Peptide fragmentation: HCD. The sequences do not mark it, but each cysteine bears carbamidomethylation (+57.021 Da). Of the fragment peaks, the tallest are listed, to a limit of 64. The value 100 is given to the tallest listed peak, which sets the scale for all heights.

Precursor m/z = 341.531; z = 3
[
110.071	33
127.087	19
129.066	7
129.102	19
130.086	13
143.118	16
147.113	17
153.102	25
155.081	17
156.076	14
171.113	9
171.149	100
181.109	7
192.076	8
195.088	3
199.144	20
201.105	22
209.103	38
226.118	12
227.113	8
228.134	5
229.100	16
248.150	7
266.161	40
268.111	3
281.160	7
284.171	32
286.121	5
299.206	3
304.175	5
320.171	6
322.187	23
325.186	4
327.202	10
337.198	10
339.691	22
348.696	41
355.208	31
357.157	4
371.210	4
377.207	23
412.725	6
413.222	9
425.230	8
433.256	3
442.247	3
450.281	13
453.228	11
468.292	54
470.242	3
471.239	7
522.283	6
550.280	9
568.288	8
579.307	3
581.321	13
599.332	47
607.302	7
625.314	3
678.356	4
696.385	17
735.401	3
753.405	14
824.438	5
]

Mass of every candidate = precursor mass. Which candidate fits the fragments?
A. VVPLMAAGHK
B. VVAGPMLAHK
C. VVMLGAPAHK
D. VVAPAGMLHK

Select B (VVAGPMLAHK). Totals of matched b and y ions: 5 for A, 13 for B, 6 for C and 7 for D.

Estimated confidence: high
Fragment assignments: 110.071 = imm. H, 127.087 = int. GP-CO, 129.066 = int. AG, 129.102 = y1-H2O, 130.086 = y1-NH3, 143.118 = int. VA-CO, 147.113 = y1, 155.081 = int. GP, 171.113 = int. VA, 171.149 = a2, 181.109 = int. AH-CO, 199.144 = b2, 201.105 = int. PM-CO, 209.103 = int. AH, 226.118 = int. AGP, 228.134 = int. VAG, 229.100 = int. PM, 266.161 = y2-H2O, 284.171 = y2, 286.121 = int. GPM, 299.206 = a4, 322.187 = int. LAH, 325.186 = int. VAGP, 327.202 = b4, 337.198 = y3-H2O, 348.696 = y6²⁺, 355.208 = y3, 357.157 = int. AGPM, 377.207 = y7²⁺, 412.725 = y8²⁺, 413.222 = int. PMLA, 450.281 = y4-H2O, 453.228 = int. MLAH, 468.292 = y4, 550.280 = int. PMLAH, 599.332 = y5, 696.385 = y6, 753.405 = y7, 824.438 = y8